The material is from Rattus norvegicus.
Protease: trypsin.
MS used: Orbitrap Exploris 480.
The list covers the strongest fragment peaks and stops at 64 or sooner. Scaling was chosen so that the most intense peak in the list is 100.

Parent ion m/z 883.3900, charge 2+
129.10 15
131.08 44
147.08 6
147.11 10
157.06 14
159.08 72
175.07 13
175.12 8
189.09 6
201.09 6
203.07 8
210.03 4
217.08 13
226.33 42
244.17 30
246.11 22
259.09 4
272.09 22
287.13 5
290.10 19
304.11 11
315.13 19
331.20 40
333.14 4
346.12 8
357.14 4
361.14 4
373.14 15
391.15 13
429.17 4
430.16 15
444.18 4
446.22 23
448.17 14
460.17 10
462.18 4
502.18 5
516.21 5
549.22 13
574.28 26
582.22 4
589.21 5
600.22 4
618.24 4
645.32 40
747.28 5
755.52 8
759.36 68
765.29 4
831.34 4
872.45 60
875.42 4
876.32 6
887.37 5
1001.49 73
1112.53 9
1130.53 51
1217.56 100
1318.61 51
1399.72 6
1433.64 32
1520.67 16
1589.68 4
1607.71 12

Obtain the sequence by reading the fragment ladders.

The precursor is at m/z 883.3900, its charge is 2+, and its neutral mass is 1764.765 Da.

The y-ion series, read from the C-terminus, with a start of 19.018 (water plus a proton):
y1 147.11: +128.09 = K
y2 244.17: +97.06 = P
y3 331.20: +87.03 = S
y4 446.22: +115.02 = D
y5 574.28: +128.06 = Q
y6 645.32: +71.04 = A
y7 759.36: +114.04 = N
y8 872.45: +113.09 = L/I
y9 1001.49: +129.04 = E
y10 1130.53: +129.04 = E
y11 1217.56: +87.03 = S
y12 1318.61: +101.05 = T
y13 1433.64: +115.03 = D
y14 1520.67: +87.03 = S
y15 1607.71: +87.04 = S
The gap from the last y ion to the whole peptide (MH+) is 158.06, which corresponds to a gap that could be A + S, or G + T

The b ladder begins at 1.007 (a proton) and is read from the N-terminus:
b2 159.08: +158.07 = a gap that could be A + S, or G + T
b3 246.11: +87.03 = S
b4 333.14: +87.03 = S
b5 448.17: +115.03 = D
b6 549.22: +101.05 = T
b8 765.29: +216.07 = a gap that could be D + T, or E + S

From these steps alone: [158.07 Da]SSDTSEELNAQDSPK. L is written for L/I.

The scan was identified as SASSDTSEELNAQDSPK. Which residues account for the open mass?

158.07 Da is SA, whose residues add up to 158.069.
Its calculated mass is 1764.765 Da, and the precursor gives 1764.765.

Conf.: 99%
Peak assignments: 129.10 y(1)-H2O+; 131.08 a(2)+; 147.08 int. SS-CO; 147.11 y(1)+; 157.06 int. SS-H2O; 159.08 b(2)+; 175.07 int. SS; 189.09 int. TS; 203.07 int. SD; 217.08 int. DT; 244.17 y(2)+; 246.11 b(3)+; 259.09 int. EE; 272.09 int. SSD-H2O; 290.10 int. SSD; 304.11 int. SDT; 315.13 b(4)-H2O+; 331.20 y(3)+; 333.14 b(4)+; 346.12 int. SEE; 361.14 int. ASSD; 391.15 int. SSDT; 429.17 int. NAQD; 430.16 b(5)-H2O+; 446.22 y(4)+; 448.17 b(5)+; 549.22 b(6)+; 574.28 y(5)+; 618.24 b(7)-H2O+; 645.32 y(6)+; 747.28 b(8)-H2O+; 759.36 y(7)+; 765.29 b(8)+; 872.45 y(8)+; 876.32 b(9)-H2O+; 1001.49 y(9)+; 1130.53 y(10)+; 1217.56 y(11)+; 1318.61 y(12)+; 1433.64 y(13)+; 1520.67 y(14)+; 1607.71 y(15)+